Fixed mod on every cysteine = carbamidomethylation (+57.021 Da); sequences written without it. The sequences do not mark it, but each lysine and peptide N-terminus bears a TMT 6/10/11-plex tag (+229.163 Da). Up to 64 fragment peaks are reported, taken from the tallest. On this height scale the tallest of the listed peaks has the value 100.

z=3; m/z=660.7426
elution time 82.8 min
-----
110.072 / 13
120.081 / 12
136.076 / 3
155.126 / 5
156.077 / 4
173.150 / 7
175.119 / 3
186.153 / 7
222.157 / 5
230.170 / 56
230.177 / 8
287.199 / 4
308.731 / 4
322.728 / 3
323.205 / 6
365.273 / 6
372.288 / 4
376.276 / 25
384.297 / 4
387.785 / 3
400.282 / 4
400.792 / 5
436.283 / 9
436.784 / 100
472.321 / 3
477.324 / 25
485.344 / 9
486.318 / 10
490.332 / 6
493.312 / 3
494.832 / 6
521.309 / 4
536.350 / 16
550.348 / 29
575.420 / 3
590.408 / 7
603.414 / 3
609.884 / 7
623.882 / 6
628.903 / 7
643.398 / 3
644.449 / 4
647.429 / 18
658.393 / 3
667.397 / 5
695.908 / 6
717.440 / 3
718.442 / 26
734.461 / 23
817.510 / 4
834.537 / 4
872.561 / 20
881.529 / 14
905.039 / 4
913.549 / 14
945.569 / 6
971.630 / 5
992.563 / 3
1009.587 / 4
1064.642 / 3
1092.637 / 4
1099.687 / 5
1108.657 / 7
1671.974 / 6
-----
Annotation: y1 376.276 | y2 477.324 | y3 590.408 | y4 647.429 | y5 734.461 | y6 881.529 | y7 1009.587 | y8 1108.657 | b2 644.449 | b2^2 322.728 | b4 872.561 | b4^2 436.784 | b5 971.630 | b5^2 486.318 | b6 1099.687 | b6^2 550.348 | b7^2 623.882 | b8^2 667.397 | b9^2 695.908 | y5-NH3 717.440 | y7-NH3 992.563 | b8-H2O^2 658.393 | F immonium 120.081 | tag ion 230.170
Best match: GKLDVQFSGLTK (99%)
PTMs: only the fixed ones; Elemental formula: C82[13C]12H157N18[15N]3O24; Bonds covered: 9 of 11; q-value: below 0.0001; Source protein: Filamin-A (FLNA, P21333); Protein positions: 905-916; Organism: Homo sapiens; Measured neutral mass: 1979.206 Da; Residues whose order the peaks leave open: G1-K2, L3-D4

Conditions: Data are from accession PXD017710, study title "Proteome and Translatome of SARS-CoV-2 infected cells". Organism: Homo sapiens. Experimental condition: run type: fraction series; material: cells; fraction: 7. The protein sample was treated with trypsin for digestion. Instrument = Q Exactive HF; fragmentation = HCD.